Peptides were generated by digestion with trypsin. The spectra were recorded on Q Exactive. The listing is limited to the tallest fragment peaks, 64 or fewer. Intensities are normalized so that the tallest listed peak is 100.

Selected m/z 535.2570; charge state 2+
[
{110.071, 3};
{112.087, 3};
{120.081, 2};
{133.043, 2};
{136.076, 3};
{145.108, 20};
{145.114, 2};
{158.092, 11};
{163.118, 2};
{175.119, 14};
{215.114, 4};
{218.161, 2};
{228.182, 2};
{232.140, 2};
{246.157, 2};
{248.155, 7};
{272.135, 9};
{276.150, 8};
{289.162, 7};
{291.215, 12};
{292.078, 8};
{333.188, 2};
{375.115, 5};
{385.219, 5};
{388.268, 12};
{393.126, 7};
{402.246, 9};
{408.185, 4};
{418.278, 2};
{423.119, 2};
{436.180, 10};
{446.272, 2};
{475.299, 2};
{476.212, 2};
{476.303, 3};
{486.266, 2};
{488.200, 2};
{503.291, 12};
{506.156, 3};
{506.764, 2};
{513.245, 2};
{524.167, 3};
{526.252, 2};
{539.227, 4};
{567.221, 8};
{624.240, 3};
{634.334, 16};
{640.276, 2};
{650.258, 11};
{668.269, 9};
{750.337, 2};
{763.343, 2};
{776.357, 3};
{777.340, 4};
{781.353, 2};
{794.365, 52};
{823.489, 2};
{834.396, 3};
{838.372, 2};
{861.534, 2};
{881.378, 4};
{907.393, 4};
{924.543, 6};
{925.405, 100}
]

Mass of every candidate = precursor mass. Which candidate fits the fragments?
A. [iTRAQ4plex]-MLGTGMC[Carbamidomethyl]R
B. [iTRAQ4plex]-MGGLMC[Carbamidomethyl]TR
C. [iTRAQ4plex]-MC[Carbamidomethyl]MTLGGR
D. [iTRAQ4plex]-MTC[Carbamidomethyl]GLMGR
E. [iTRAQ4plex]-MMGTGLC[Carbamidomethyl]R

C fits best.

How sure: 99%
Identified fragments:
112.087 → R-NH3 immonium
133.043 → C(cam) immonium
145.108 → cleaved tag
158.092 → y1-NH3+
175.119 → y1+
215.114 → y2-NH3+
232.140 → y2+
248.155 → a1+
272.135 → y3-NH3+
276.150 → b1+
289.162 → y3+
292.078 → int(C[Carbamidomethyl]M)
375.115 → int(C[Carbamidomethyl]MT-H2O)
385.219 → y4-NH3+
393.126 → int(C[Carbamidomethyl]MT)
402.246 → y4+
408.185 → a2+
436.180 → b2+
486.266 → y5-NH3+
503.291 → y5+
526.252 → prec-H2O++
539.227 → a3+
567.221 → b3+
634.334 → y6+
640.276 → a4+
650.258 → b4-H2O+
668.269 → b4+
763.343 → b5-H2O+
776.357 → y7-H2O+
777.340 → y7-NH3+
781.353 → b5+
794.365 → y7+
838.372 → b6+